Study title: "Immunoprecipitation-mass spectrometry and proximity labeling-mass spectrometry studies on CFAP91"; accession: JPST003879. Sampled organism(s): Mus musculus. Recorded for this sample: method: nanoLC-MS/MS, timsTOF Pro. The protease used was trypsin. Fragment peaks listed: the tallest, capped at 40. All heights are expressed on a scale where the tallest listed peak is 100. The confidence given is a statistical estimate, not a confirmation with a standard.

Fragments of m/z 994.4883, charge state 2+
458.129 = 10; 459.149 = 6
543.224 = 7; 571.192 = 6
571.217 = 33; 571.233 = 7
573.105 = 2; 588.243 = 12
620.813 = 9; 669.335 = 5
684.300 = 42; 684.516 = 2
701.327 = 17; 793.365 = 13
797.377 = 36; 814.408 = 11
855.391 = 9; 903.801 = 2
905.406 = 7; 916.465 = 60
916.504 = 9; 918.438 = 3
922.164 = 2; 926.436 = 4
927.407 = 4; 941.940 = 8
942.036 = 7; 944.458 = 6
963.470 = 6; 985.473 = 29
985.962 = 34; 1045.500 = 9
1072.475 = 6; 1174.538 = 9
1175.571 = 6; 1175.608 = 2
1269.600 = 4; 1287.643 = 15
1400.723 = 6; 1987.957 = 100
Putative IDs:
  QC[Carbamidomethyl]E[Carbamidomethyl]LLLEEPDLDSTIR [less likely, 15%]
  [Carbamidomethyl]-QC[Carbamidomethyl]ELLLEEPDLDSTIR [less likely, 15%]
Localization is not certain.
Ion assignments, assuming the first:
916.465  y(8)+
1045.500  y(9)+
1174.538  y(10)+
1287.643  y(11)+
1400.723  y(12)+
588.243  b(4)+
701.327  b(5)+
814.408  b(6)+
458.129  b(3)-NH3+
571.217  b(4)-NH3+
684.300  b(5)-NH3+
797.377  b(6)-NH3+
926.436  b(7)-NH3+
985.473  precursor-H2O++
985.962  precursor-NH3++
1987.957  precursor+